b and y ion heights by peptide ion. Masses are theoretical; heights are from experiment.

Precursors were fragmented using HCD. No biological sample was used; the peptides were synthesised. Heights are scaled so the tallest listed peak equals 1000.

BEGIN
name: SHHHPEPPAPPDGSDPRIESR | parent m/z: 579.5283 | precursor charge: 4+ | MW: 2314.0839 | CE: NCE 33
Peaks
990.45:60 <b9>
795.90:40 <y15^2+>
757.43:90 <y6>
747.37:50 <y14^2+>
725.31:90 <b6>
698.84:30 <y13^2+>
663.33:150 <y12^2+>
614.80:80 <y11^2+>
530.93:20 <y15^3+>
508.76:50 <y9^2+>
499.22:120 <b4>
495.73:30 <b9^2+>
460.21:20 <b8^2+>
442.55:10 <y12^3+>
411.69:90 <b7^2+>
379.22:1000 <y6^2+>
363.16:50 <b6^2+>
362.16:60 <b3>
262.15:70 <y2>
225.10:50 <b2>
175.12:20 <y1>
END

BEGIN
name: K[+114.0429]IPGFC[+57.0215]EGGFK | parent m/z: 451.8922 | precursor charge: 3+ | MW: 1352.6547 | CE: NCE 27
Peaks
998.44:80 <y9>
901.39:230 <y8>
844.37:90 <y7>
817.40:20 <b6>
697.30:360 <y6>
657.37:120 <b5>
537.27:320 <y5>
510.30:200 <b4>
499.72:1000 <y9^2+>
422.69:30 <y7^2+>
408.22:270 <y4>
356.23:160 <b2>
351.20:30 <y3>
349.15:90 <y6^2+>
294.18:30 <y2>
147.11:80 <y1>
END

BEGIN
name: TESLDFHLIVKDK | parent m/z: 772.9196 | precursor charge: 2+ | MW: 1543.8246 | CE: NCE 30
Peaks
1314.74:420 <y11>
1155.60:390 <b10>
1114.63:320 <y9>
1056.54:460 <b9>
999.60:470 <y8>
852.53:530 <y7>
715.47:290 <y6>
699.87:240 <b12^2+>
657.87:1000 <y11^2+>
602.39:260 <y5>
489.30:420 <y4>
390.23:560 <y3>
318.13:500 <b3>
262.14:680 <y2>
231.10:640 <b2>
147.11:470 <y1>
END